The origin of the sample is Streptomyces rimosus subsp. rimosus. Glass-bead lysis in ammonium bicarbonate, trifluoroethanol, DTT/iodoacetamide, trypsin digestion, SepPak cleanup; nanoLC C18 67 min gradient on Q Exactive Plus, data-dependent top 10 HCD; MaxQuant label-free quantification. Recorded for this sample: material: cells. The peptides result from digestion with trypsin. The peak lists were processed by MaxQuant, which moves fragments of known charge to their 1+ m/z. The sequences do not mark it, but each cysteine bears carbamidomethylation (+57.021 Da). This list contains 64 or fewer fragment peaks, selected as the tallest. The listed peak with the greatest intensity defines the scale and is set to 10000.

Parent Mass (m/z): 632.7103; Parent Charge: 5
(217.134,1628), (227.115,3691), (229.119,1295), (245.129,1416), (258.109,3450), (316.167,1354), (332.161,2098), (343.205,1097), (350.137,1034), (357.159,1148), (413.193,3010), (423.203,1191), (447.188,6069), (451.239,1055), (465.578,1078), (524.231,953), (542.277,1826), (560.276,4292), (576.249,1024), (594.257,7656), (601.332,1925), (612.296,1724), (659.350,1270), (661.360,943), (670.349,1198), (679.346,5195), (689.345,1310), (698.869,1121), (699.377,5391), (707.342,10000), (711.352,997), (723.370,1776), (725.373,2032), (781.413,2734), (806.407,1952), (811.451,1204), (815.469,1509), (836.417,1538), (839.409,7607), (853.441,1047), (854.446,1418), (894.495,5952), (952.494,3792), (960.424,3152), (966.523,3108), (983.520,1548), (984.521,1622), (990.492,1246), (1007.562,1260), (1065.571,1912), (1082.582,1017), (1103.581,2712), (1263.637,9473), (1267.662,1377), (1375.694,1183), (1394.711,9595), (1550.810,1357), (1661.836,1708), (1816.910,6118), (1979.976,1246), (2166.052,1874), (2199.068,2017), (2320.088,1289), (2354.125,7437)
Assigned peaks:
a2	217.134
y2	227.115
internal-DL	229.119
b2	245.129
b3	316.167
internal-PAY	332.161
internal-AYD	350.137
y3	413.193
internal-HEGV	423.203
internal-PAYD	447.188
y12+++	465.578
y4-NH3	524.231
internal-PAYDL	560.276
b5-H2O	576.249
b5	594.257
y5	612.296
internal-PGHHLQ	670.349
a6	679.346
y12-NH3++	689.345
b6	707.342
y6	725.373
b7	806.407
y7-NH3	836.417
y7	853.441
y8	966.523
y17++	990.492
y9	1103.581
y12	1394.711
y14	1550.810
y15-H2O	1661.836
y16	1816.910
y17	1979.976
y18	2166.052
y20	2354.125
Putative peptide: FPAYDLVSTWYHEGVPGHHLQLAQWAH (99%)
Modifications: none
Formula: C150H203N39O38
Intensity explained: 58%
Backbone bonds with an ion: 17 of 26
From protein: DUF885 domain-containing protein (SRIMR7_37235, A0ABY3ZEA7)
Location: 372-398
Protein's organism: Streptomyces rimosus
Neutral mass: 3158.515 Da
Cleavage: one end was not made by the enzyme